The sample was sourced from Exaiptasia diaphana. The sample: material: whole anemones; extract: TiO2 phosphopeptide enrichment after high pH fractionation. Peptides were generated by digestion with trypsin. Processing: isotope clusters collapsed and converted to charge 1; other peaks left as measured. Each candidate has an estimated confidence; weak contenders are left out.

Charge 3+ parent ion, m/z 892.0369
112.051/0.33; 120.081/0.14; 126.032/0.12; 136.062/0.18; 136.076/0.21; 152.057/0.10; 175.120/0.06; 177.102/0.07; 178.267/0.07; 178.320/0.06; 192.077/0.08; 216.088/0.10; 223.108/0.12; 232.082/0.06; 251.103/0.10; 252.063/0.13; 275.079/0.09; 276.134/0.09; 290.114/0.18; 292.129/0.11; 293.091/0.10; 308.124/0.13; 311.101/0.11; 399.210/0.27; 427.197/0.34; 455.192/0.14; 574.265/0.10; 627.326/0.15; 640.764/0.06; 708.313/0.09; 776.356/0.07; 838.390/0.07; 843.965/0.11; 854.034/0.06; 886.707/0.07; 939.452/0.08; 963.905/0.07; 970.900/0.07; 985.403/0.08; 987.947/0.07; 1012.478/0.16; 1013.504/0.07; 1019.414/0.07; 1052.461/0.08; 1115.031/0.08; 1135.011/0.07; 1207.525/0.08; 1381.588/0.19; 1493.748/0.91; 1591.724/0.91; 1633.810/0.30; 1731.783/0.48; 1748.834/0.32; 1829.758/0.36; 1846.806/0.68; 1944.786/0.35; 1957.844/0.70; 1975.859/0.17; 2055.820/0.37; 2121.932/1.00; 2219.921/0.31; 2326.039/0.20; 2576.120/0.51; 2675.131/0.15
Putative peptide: YSGFFQDGT(+79.97)PLTGSRAS(+79.97)DLDHSR
Certainty: 50%
Other contenders: YSGFFQDGT(+79.97)PLTGS(+79.97)RASDLDHSR [40%]; YSGFFQDGT(+79.97)PLT(+79.97)GSRASDLDHSR [5%]
Positional isomers that this scan does not fully resolve.
What each peak is, taking the likeliest candidate: 175.120 y1, 399.210 y3, 627.326 y5, 1381.588 y12, 1591.724 y14, 1829.758 y16, 1944.786 y17, 2219.921 y19, 251.103 b2, 308.124 b3, 455.192 b4, 1493.748 y14-H3PO4, 1731.783 y16-H3PO4, 1846.806 y17-H3PO4, 2055.820 y18-NH3, 2121.932 y19-H3PO4, 1135.011 y20-H3PO4^2+, 2326.039 y21-H3PO4, 290.114 b3-H2O, 985.403 b9-H3PO4, 223.108 a2, 427.197 a4, 276.134 int(FQ), 292.129 int(SGF), 120.081 immonium F, 136.076 immonium Y